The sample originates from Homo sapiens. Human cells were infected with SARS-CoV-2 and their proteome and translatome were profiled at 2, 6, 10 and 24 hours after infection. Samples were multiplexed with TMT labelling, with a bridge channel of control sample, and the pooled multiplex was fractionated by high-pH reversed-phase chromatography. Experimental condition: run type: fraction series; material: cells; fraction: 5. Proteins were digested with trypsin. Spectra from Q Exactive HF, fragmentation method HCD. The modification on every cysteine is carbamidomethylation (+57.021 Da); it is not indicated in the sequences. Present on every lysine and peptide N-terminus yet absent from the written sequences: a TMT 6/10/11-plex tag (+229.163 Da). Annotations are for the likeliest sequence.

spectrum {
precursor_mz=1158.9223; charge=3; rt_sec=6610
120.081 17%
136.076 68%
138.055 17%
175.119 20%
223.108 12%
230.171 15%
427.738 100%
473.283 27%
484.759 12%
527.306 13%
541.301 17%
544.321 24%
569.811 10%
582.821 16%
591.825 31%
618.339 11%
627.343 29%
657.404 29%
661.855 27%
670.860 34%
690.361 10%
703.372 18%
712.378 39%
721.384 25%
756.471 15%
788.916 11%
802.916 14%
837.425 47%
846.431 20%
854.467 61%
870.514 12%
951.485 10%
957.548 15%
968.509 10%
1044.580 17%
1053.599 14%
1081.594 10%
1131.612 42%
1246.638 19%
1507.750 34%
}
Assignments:
y1	175.119
y4	473.283
y5	544.321
y6	657.404
y7	756.471
y8	870.514
y9	957.548
y10	1044.580
y11	1131.612
y12	1246.638
y15	1507.750
b6	854.467
b6^2	427.738
b8	968.509
b8^2	484.759
b9	1081.594
b9^2	541.301
b10^2	591.825
b11^2	627.343
b12^2	670.860
b13^2	721.384
b14^2	802.916
b15^2	846.431
b8-NH3	951.485
b10-H2O^2	582.821
b11-H2O^2	618.339
b12-H2O^2	661.855
b13-H2O^2	712.378
a9	1053.599
immonium F	120.081
immonium Y	136.076
tag ion	230.171
Peptide: RAQGPDGGLTASTYSYLGGFDSSSNVLAGQLR
Chance of being right: 0.99
Chemical formula: C147[13C]4H237N42[15N]O51; Calculated mass: 3473.7378 Da; Cleavages seen: 20 of 31; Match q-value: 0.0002; Protein: Nicotinate phosphoribosyltransferase (NAPRT, Q6XQN6); Residues: 172-203; Precursor neutral mass: 3473.745 Da; Order not shown by the fragments: R1-D6, Y16-L17, G18-F20, G29-L31